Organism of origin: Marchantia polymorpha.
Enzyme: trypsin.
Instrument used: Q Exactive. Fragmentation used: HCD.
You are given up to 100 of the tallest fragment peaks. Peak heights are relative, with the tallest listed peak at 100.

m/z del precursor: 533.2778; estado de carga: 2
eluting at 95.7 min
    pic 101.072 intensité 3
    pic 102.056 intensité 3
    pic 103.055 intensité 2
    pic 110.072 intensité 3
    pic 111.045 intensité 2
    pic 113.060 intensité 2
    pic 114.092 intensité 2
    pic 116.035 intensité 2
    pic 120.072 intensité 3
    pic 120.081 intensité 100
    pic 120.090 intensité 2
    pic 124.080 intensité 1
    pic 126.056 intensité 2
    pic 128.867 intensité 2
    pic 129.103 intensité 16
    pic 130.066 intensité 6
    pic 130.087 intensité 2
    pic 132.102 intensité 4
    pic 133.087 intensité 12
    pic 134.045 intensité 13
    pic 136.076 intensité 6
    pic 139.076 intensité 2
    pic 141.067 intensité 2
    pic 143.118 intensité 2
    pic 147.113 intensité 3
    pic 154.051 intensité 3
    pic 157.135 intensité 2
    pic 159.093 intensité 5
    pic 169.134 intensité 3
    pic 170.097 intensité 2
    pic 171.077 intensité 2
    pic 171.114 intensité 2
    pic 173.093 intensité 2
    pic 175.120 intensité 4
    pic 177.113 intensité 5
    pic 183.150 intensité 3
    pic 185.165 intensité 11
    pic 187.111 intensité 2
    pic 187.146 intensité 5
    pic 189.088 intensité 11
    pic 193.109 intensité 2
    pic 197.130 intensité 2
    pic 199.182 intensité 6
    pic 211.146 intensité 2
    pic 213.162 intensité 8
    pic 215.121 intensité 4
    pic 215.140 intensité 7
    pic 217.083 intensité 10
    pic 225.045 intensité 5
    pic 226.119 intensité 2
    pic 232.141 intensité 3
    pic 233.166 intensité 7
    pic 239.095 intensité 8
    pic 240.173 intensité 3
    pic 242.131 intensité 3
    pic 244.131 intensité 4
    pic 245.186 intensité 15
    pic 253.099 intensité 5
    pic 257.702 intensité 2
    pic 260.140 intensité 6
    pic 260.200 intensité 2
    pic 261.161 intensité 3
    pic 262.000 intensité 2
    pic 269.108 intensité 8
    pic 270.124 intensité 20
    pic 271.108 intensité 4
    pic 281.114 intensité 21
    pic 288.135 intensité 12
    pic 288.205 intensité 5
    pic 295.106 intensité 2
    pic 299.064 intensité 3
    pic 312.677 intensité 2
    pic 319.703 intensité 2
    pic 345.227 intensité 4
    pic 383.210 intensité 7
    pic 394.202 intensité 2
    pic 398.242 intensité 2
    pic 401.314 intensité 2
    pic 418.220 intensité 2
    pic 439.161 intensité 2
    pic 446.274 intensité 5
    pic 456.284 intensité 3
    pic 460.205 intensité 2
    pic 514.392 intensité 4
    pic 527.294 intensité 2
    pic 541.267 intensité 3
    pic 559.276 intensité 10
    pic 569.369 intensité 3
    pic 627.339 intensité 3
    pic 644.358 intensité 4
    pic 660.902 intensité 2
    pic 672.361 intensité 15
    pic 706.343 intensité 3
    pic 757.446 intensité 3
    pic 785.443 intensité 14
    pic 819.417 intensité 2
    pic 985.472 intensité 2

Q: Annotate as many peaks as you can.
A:
mz,ion
102.056,immonium E
116.035,y1-18
120.081,immonium F
134.045,y1
189.088,a2
217.083,b2
281.114,y2
394.202,y3
456.284,int(DKVI)
460.205,b4
541.267,b5-18
559.276,b5
672.361,b6
757.446,a7
785.443,b7

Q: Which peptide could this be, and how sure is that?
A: SEDKVILFD
Estimated confidence: 0.99